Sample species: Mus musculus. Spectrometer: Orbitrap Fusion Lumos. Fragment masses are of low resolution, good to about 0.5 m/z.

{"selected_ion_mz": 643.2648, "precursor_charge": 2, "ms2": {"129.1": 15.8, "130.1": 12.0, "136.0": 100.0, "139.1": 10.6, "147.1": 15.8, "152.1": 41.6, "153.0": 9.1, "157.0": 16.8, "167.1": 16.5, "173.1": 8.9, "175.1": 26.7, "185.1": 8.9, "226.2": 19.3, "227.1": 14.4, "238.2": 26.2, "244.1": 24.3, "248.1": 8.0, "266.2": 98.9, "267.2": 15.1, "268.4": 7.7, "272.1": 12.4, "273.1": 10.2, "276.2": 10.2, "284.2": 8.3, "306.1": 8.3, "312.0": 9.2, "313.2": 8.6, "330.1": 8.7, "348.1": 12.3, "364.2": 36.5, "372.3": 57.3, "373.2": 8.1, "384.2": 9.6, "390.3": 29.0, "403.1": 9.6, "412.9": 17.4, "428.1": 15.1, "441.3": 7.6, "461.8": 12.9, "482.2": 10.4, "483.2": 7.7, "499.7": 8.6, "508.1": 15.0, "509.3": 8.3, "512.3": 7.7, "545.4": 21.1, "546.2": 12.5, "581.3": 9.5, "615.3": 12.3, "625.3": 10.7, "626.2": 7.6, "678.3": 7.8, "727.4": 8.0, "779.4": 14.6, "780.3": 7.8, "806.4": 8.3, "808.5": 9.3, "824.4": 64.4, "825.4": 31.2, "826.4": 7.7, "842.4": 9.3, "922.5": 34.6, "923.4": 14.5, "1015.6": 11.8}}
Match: S[Phospho]PVPSQQAS[Phospho]PK - 99%
Mods: phosphorylation on S1 and phosphorylation on S9 | Elemental formula: C48H82N14O23P2 | Mass error: -0.2 ppm | Share of listed intensity explained: 37% | Taxon: Mus musculus | Order taken from the database: S1-V3, S5-Q7, A8-S9
Assignments: y1 = 147.1; y2 = 244.1; y4 = 482.2; y7 = 825.4; y8 = 922.5; y8++ = 461.8; b3 = 364.2; y1-H2O = 129.1; y2-H2O = 226.2; y4-H3PO4 = 384.2; y5-H3PO4 = 512.3; y7-H3PO4 = 727.4; y8-H3PO4 = 824.4; b2-H3PO4 = 167.1; b3-H3PO4 = 266.2; y7 isotope = 826.4; y8 isotope = 923.4